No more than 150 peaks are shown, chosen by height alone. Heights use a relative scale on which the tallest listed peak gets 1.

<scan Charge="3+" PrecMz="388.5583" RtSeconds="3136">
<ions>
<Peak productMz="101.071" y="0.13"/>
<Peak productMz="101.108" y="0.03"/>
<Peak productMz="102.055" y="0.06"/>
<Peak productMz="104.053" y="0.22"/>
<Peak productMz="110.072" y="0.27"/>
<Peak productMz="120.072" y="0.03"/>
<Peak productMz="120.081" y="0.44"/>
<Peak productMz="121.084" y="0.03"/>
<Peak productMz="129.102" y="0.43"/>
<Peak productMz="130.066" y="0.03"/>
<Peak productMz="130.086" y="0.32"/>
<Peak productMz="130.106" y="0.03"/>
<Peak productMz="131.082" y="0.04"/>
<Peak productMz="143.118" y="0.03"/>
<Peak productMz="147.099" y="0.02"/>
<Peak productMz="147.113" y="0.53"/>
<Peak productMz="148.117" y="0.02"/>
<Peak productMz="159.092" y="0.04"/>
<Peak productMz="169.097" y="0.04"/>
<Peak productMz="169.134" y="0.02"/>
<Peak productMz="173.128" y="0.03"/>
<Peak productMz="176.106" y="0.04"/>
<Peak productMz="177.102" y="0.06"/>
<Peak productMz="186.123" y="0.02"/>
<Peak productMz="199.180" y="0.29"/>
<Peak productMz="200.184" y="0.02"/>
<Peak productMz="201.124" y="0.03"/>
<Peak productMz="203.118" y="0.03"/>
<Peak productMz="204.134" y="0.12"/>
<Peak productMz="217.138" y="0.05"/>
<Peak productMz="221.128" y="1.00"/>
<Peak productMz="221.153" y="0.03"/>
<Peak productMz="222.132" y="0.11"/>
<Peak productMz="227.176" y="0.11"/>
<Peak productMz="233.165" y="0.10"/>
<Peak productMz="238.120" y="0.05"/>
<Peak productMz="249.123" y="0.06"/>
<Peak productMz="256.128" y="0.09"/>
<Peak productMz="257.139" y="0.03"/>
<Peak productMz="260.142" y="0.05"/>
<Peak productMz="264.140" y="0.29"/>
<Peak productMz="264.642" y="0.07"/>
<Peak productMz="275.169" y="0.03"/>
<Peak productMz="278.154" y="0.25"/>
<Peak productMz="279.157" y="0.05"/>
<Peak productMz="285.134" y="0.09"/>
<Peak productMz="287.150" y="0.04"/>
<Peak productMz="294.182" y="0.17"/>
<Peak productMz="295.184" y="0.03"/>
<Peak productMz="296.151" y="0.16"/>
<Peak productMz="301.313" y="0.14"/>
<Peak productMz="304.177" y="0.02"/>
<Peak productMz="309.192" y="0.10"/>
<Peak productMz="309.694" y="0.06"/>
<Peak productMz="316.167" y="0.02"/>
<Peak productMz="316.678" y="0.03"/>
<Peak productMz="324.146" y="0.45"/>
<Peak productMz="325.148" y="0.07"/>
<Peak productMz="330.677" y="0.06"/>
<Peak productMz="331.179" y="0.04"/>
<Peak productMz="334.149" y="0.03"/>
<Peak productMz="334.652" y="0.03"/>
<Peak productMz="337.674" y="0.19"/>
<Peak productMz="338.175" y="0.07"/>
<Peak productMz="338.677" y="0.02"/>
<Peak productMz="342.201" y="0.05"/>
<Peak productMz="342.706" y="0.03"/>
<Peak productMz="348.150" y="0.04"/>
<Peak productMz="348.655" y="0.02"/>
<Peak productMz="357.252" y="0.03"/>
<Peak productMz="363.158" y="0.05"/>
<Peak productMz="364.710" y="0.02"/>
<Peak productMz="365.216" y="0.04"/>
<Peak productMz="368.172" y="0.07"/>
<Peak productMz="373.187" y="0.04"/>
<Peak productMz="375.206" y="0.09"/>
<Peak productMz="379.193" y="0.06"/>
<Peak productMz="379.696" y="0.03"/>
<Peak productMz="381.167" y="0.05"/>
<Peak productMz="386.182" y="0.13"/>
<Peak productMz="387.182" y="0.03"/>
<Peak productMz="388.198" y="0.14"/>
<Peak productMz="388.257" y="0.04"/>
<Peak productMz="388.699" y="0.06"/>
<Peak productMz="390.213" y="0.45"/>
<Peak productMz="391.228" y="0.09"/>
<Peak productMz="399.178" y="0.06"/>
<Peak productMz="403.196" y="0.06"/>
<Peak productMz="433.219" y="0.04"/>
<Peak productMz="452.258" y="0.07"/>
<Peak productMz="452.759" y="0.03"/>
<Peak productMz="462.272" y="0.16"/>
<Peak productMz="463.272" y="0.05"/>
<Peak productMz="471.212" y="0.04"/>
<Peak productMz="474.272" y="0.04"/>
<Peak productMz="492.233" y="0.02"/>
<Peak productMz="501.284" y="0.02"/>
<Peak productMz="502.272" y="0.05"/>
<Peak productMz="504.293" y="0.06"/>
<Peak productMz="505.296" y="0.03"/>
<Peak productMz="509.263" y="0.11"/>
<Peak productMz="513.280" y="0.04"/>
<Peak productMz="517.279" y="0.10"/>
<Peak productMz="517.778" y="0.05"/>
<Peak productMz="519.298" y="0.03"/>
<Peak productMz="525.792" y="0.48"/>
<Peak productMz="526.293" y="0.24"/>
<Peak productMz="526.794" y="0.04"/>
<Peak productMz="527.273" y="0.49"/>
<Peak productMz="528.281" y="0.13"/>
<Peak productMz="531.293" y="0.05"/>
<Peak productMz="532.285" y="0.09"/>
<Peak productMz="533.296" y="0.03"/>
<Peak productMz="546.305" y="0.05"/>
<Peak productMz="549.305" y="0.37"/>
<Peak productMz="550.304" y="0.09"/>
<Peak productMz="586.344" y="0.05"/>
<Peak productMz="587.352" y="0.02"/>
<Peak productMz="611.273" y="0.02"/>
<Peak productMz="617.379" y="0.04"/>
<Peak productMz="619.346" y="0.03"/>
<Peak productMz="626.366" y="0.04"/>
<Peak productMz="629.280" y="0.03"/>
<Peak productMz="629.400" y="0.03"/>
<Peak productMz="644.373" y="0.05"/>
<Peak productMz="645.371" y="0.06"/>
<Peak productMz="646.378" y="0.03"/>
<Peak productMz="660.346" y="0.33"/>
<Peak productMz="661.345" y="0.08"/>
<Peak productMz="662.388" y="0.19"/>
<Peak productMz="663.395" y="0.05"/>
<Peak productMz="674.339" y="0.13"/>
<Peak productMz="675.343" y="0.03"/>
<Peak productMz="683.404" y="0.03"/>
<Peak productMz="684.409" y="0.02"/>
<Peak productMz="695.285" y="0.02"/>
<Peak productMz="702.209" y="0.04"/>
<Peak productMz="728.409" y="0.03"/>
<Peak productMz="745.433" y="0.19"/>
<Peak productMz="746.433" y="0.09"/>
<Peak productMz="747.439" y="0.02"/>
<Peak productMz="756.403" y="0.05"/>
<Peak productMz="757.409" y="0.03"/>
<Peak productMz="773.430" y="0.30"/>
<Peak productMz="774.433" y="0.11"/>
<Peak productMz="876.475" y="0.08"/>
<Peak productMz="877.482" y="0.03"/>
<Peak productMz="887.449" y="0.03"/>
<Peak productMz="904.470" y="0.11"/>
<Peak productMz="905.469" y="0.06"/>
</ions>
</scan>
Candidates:
- IFREVQIMK (confidence 0.99)
Mods: none
Explained intensity: 34%
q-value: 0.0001
Species: Mus musculus
Neutral mass: 1162.653 Da
Marked peaks:
- imm(Q), 101.071
- imm(K), 101.108
- imm(E), 102.055
- imm(M), 104.053
- imm(F), 120.081
- imm(F) isotope, 121.084
- y1-H2O, 129.102
- y1-NH3, 130.086
- y1-H2O isotope, 130.106
- y1, 147.113
- y1 isotope, 148.117
- a2, 233.165
- y2-H2O, 260.142
- y2, 278.154
- y2 isotope, 279.157
- int QIM, 373.187
- int FRE, 433.219
- y7^2+, 452.258
- y7^2+ isotope, 452.759
- y4-H2O, 501.284
- y4-NH3, 502.272
- int REVQ, 513.280
- y8-NH3^2+, 517.279
- y8-NH3^2+ isotope, 517.778
- y4, 519.298
- y8^2+, 525.792
- y8^2+ isotope, 526.293
- y8^2+ 2nd isotope, 526.794
- int FREV, 532.285
- b4, 546.305
- a5, 617.379
- b5, 645.371
- b5 isotope, 646.378
- a6, 745.433
- a6 isotope, 746.433
- a6 2nd isotope, 747.439
- b6-NH3, 756.403
- b6-NH3 isotope, 757.409
- b6, 773.430
- b6 isotope, 774.433

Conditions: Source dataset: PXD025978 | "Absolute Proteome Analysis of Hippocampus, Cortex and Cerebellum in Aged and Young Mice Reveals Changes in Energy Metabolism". Species: Mus musculus. The sample: strain: C57BL/10J; extract: SDS lysate, MED FASP LysC and trypsin digest. Digestion protease: trypsin. Fragmentation by HCD; spectra measured on Q Exactive HF.